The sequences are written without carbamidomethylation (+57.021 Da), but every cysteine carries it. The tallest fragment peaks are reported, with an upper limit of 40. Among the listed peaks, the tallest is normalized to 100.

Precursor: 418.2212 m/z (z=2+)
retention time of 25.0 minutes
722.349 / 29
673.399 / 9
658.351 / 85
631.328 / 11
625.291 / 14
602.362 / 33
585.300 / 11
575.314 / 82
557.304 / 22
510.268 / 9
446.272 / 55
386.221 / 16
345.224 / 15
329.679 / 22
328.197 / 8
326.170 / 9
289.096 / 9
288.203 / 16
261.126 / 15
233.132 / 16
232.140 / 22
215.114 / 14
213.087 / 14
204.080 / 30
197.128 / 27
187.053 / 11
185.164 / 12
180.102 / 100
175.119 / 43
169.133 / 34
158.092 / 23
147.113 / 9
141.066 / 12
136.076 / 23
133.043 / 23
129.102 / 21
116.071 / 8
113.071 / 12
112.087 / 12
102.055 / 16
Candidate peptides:
  IM[Oxidation]ETLGR (confident, 99%)
Elemental formula: C34H62N10O12S
Explained intensity: 54%
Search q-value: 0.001
Neutral mass: 834.428 Da
Order taken from the database: none
Annotation:
658.351 → y6-CH4SO+
575.314 → y5+
446.272 → y4+
175.119 → y1+
722.349 → y6+
197.128 → b2-CH4SO+
158.092 → y1-NH3+
232.140 → y2+
557.304 → y5-H2O+
386.221 → parent-CH4SO++
233.132 → a2+
102.055 → imm(E)
261.126 → b2+
345.224 → y3+
215.114 → y2-NH3+
112.087 → imm(R-NH3)
326.170 → b3-CH4SO+
328.197 → y3-NH3+

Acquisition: Species: Synechococcus elongatus PCC 7942 = FACHB-805. Experimental condition: strain: PCC 7942; material: isolated thylakoid membranes; genotype: wild type; medium: BG11; treatment: growth light (40 µmol photons m-2 s-1); time: 14 days. Proteins were proteolysed with trypsin. The mass spectrometer used for acquisition was Q Exactive.